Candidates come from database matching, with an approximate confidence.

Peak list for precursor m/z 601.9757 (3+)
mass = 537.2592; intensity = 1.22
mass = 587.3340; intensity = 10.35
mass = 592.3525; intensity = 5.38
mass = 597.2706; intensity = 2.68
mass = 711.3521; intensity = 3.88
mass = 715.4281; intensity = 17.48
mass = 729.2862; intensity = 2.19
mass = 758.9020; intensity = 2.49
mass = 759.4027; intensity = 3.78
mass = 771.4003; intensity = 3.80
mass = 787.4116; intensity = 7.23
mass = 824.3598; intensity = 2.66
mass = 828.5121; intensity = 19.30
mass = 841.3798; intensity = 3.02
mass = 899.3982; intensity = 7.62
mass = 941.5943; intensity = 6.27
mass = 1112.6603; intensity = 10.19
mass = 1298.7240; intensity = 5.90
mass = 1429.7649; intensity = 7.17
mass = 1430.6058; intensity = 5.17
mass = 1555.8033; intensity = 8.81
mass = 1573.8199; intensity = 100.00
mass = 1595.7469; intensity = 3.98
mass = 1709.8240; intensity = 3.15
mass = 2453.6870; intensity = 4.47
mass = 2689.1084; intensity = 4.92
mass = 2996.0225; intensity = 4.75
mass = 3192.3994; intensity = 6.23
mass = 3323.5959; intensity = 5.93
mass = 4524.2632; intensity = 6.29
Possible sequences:
1) TEGSMDAGNLIKPMLAR (confidence 0.99)
Modified residues: none; Error: +1.9 ppm; Matched intensity: 74%; Bonds covered: 10 of 16; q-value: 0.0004; From protein: Chaperone protein ClpB (clpB, Q187Y8); Order not shown by the fragments: T1-E2, G8-N9, P13-R17
Peak identities:
| m/z | ion |
|---|---|
| 587.3340 | y5 |
| 715.4281 | y6 |
| 828.5121 | y7 |
| 941.5943 | y8 |
| 1112.6603 | y10 |
| 592.3525 | y11(2+) |
| 1298.7240 | y12 |
| 1429.7649 | y13 |
| 758.9020 | y14(2+) |
| 1573.8199 | y15 |
| 787.4116 | y15(2+) |
| 1555.8033 | y15-H2O |
| 759.4027 | y14(2+)+i |

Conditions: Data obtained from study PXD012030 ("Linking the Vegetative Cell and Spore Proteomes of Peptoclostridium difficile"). Sample source (organism): Clostridioides difficile 630. Sample conditions: strain: 630; method: 15N metabolic labelling; ZIC-HILIC fractionation; nanoLC FT-ICR MS/MS. Proteins were proteolysed with trypsin.